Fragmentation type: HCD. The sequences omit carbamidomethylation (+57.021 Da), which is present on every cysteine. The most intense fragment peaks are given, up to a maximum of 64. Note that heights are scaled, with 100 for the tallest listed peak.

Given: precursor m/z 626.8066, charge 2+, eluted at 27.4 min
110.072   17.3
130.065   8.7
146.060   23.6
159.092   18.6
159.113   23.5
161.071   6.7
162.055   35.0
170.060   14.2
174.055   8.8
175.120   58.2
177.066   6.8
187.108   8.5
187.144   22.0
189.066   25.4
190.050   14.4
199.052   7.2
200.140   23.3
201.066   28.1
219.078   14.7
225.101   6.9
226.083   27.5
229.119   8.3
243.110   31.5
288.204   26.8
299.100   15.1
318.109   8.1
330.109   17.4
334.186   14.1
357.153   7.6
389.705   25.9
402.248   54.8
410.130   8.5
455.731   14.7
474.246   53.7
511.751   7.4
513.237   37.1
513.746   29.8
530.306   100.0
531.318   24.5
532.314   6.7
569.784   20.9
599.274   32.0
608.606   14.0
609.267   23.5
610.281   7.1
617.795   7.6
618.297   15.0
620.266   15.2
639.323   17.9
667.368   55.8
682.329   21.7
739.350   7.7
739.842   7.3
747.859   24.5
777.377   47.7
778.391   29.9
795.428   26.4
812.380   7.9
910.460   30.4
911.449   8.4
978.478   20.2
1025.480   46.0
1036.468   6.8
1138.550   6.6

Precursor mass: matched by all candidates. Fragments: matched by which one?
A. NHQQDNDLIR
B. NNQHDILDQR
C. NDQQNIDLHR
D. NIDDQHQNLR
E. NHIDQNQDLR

D

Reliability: confident
Fragment ions:
| m/z | ion |
|---|---|
| 110.072 | H immonium |
| 175.120 | y(1) |
| 200.140 | a(2) |
| 229.119 | int. ID |
| 243.110 | int. QN |
| 288.204 | y(2) |
| 334.186 | y(5)++ |
| 389.705 | y(6)-NH3++ |
| 402.248 | y(3) |
| 455.731 | y(7)++ |
| 513.237 | y(8)++ |
| 530.306 | y(4) |
| 569.784 | y(9)++ |
| 617.795 | parent-H2O++ |
| 618.297 | parent-NH3++ |
| 667.368 | y(5) |
| 778.391 | y(6)-NH3 |
| 795.428 | y(6) |
| 910.460 | y(7) |
| 1025.480 | y(8) |
| 1138.550 | y(9) |